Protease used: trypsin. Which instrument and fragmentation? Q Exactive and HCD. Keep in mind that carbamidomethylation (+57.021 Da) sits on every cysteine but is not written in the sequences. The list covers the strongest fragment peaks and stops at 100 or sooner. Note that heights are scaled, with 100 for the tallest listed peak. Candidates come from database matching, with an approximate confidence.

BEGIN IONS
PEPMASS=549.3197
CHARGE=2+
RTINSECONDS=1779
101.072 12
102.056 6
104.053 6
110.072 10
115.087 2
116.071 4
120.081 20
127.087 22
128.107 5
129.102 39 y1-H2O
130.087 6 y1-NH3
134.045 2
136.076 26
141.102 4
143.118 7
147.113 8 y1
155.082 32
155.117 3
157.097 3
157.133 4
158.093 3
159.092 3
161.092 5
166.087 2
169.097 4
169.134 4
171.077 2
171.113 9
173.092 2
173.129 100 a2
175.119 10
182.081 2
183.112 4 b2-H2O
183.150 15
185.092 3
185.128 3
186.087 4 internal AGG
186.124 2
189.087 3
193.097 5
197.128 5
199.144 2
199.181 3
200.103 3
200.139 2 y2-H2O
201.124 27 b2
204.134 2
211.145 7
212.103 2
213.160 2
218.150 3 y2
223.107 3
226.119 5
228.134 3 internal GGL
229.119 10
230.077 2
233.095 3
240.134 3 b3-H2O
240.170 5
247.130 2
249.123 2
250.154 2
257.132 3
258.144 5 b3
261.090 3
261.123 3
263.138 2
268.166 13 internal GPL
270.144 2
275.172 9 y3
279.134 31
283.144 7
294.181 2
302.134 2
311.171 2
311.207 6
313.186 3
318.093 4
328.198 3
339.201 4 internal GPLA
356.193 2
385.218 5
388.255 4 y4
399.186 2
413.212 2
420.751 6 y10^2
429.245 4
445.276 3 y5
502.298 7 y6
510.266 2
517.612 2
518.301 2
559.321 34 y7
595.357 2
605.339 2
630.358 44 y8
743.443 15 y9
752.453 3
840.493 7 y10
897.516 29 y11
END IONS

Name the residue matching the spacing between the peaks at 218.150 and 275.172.
Difference 57.022, in line with glycine (G) (residue mass 57.021).

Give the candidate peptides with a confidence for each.
TVGPLAGGGLGAK
Conf.: very strong

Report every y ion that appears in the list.
y1, y2, y3, y4, y5, y6, y7, y8, y9, y10 and y11.

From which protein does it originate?
Calponin-homology (CH) domain-containing protein (BOX15_Mlig032423g3, A0A267FWX4), residues 1801 to 1813; the same sequence is also encoded elsewhere (other genes: 4).

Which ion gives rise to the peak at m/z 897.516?
The peak at m/z 897.516 is assigned to y11, which represents the last 11 residues (GPLAGGGLGAK), charge 1+.